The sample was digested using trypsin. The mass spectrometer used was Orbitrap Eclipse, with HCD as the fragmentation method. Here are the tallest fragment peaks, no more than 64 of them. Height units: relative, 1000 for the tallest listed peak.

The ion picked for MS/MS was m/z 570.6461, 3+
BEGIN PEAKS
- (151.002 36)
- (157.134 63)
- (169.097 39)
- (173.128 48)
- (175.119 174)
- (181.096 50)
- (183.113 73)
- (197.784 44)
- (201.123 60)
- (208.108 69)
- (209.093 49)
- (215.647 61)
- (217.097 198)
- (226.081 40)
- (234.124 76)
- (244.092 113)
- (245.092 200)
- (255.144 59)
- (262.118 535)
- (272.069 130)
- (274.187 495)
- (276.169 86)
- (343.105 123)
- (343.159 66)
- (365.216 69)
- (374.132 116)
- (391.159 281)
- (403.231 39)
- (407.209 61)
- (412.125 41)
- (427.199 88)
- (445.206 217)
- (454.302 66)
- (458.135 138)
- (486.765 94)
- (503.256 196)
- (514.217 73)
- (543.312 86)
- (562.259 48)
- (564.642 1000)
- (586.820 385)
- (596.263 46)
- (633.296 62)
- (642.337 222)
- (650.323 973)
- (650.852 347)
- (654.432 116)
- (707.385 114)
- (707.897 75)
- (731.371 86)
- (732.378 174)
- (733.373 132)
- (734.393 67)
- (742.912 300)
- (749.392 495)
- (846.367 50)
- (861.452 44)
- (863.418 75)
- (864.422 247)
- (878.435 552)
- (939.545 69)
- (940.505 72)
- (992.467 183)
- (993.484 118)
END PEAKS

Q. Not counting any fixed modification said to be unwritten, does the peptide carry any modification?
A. No.

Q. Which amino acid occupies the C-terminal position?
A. It is arginine (R).

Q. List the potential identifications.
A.
1. QPALQSLGLQEDVRR, probability 99%

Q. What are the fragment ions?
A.
y1	175.12
y3++	215.65
y8++	486.77
y9++	543.31
y10++	586.82
y11++	650.85
y12++	707.39
y13++	742.91
y11-NH3++	642.34
y13-NH3++	734.39
b2-H2O	208.11
b2-NH3	209.09
precursor-H2O+++	564.64